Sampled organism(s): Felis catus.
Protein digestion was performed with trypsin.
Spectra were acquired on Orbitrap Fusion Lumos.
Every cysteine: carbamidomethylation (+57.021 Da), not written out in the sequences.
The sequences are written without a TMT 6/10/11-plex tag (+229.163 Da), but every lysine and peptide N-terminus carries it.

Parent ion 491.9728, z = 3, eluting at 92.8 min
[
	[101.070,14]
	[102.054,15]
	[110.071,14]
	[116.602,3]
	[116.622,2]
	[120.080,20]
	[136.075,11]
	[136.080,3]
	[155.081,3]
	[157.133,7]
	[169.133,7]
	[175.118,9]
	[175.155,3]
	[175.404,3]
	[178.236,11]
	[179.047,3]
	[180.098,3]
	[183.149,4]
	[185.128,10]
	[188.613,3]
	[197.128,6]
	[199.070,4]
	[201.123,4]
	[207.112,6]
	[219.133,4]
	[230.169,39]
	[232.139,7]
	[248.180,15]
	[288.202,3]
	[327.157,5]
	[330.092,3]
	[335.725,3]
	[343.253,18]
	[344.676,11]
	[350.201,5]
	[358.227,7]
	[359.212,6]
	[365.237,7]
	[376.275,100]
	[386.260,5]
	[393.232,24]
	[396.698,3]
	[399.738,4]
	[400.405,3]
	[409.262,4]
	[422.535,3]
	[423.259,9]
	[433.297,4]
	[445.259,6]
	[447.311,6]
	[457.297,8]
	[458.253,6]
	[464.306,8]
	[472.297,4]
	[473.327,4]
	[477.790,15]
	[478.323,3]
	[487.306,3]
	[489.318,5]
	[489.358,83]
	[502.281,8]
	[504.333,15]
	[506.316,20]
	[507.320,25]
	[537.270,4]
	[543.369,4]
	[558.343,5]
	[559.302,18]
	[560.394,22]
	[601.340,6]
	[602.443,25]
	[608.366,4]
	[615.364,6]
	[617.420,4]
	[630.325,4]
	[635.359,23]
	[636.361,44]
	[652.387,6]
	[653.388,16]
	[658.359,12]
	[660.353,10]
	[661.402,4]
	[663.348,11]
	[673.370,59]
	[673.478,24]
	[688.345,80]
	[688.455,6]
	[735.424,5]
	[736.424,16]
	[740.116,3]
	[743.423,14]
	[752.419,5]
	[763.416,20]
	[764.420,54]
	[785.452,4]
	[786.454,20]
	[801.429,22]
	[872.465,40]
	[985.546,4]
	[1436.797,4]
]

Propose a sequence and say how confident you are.
QSNELALLK
How sure: firm, 99%

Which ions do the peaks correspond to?
mz,ion
376.275,y1 +K
489.358,y2 +L
602.443,y3 +L
673.478,y4 +A
358.227,b1 +Q
445.259,b2 +S
559.302,b3 +N
688.345,b4 +E
801.429,b5 +L
872.465,b6 +A
985.546,b7 +L
660.353,a4
101.070,imm(Q)
102.054,imm(E)
230.169,cleaved tag